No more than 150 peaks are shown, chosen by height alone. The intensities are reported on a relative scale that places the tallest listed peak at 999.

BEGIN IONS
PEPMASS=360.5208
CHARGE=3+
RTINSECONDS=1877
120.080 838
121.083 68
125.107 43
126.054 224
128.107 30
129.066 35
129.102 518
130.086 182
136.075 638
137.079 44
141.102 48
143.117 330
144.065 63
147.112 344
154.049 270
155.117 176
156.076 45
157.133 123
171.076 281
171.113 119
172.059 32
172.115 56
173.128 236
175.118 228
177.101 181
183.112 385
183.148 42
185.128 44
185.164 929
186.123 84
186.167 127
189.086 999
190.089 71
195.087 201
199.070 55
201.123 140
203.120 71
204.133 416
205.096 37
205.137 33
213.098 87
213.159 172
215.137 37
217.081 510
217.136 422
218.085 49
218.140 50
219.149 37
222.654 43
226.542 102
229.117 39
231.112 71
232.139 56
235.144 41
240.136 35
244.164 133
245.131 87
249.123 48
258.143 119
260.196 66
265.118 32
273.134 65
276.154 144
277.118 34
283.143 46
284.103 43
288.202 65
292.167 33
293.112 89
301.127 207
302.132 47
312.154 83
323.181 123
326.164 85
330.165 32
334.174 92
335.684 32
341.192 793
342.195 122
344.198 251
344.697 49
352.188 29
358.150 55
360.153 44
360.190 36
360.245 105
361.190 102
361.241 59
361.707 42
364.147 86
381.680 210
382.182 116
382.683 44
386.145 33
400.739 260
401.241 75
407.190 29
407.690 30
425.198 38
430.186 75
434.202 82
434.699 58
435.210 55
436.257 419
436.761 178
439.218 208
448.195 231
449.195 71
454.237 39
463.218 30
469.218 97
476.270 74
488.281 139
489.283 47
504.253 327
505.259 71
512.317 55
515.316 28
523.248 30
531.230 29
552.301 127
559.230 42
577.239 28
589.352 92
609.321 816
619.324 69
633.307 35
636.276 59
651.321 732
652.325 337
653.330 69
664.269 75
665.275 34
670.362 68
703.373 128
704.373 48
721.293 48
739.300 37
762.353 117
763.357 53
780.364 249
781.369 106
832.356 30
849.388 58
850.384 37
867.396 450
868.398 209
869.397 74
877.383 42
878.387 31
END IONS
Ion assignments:
  120.080 Imm-F
  121.083 Imm-F M+1
  129.102 y1-H2O
  130.086 y1-NH3
  136.075 Imm-Y
  137.079 Imm-Y M+1
  147.112 y1
  185.164 a2
  186.123 y2-H2O
  186.167 a2 M+1
  204.133 y2
  205.137 y2 M+1
  213.159 b2
  312.154 int LSE-H2O
  323.181 y3-H2O
  326.164 y5^2
  330.165 int LSE
  341.192 y3
  342.195 y3 M+1
  358.150 int YHG
  364.147 int SEF
  381.680 y6-H2O^2
  382.182 y6-H2O^2 M+1
  382.683 y6-H2O^2 M+2
  425.198 y7-H2O^2
  434.202 y7^2
  434.699 y7^2 M+1
  448.195 int FYH
  449.195 int FYH M+1
  504.253 y4
  505.259 y4 M+1
  577.239 int EFYH
  651.321 y5
  652.325 y5 M+1
  653.330 y5 M+2
  762.353 y6-H2O
  763.357 y6-H2O M+1
  780.364 y6
  781.369 y6 M+1
  849.388 y7-H2O
  850.384 y7-H2O M+1
  867.396 y7
  868.398 y7 M+1
  869.397 y7 M+2
Candidate: VLSEFYHGK - 99%
Mods: none | Mass error: -3.9 ppm | Cleavages seen: 7 of 8 | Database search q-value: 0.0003 | Measured neutral mass: 1078.541 Da | Stretches of unproven order: V1-L2

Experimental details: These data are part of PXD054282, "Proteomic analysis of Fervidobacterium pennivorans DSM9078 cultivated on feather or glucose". Material from Fervidobacterium pennivorans DSM 9078 was analysed. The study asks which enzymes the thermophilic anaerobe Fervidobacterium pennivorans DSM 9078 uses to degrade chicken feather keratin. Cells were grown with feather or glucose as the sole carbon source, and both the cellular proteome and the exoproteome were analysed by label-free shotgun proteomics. The sample: strain: DSM 9078; genome: CP003260. Protein cleavage by trypsin. The instrument used was Orbitrap Exploris 480.